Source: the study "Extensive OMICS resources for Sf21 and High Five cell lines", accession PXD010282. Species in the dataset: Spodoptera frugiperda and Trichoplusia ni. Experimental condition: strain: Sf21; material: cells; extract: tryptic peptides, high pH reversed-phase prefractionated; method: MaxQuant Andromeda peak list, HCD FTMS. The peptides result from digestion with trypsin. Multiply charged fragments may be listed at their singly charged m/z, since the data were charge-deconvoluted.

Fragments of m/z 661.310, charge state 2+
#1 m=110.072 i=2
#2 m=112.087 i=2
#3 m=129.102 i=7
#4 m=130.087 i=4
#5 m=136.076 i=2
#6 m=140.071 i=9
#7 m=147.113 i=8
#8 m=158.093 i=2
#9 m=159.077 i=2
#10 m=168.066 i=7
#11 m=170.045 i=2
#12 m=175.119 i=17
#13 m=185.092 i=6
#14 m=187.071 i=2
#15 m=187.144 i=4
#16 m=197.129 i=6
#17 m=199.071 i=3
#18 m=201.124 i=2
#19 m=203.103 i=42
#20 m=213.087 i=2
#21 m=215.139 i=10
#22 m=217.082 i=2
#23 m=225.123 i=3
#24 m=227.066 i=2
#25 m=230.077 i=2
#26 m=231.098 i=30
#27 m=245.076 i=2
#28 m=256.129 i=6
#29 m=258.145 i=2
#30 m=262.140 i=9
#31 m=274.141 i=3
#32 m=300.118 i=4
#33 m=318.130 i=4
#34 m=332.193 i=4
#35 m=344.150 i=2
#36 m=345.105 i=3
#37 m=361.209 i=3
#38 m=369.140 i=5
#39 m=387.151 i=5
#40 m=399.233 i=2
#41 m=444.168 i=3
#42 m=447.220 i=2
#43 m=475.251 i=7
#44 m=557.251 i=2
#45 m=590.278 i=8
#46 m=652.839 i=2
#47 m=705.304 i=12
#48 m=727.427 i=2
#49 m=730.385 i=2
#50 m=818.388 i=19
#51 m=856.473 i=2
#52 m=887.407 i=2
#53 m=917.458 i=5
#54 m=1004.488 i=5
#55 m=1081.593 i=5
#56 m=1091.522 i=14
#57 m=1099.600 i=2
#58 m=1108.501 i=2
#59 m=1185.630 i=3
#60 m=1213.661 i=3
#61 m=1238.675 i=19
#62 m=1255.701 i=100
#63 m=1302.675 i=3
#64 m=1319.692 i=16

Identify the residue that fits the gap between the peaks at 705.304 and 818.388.
Subtraction gives 113.084, which matches the residue mass of leucine or isoleucine (L/I) (113.084).

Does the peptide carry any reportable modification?
The answer is no.

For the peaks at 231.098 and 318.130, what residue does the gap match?
Observed difference: 87.032. Matching residue: serine (S). Residue mass: 87.032.

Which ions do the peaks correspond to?
y1-H2O: 129.10
y1-NH3: 130.09
y1: 147.11
a2: 203.10
b2-H2O: 213.09
b2: 231.10
int. SSV-H2O: 256.13
y2: 262.14
int. SSV: 274.14
b3-H2O: 300.12
b3: 318.13
y6-H2O²⁺: 344.15
int. DDN: 345.11
y3: 361.21
b4-H2O: 387.15
y4: 475.25
y5: 590.28
y6: 705.30
y7: 818.39
y8: 917.46
y9: 1004.49
y10: 1091.52

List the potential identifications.
- TESSVIDDNVDK (99%)

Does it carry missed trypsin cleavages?
No missed sites.

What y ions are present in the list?
y1, y2, y3, y4, y5, y6, y7, y8, y9 and y10.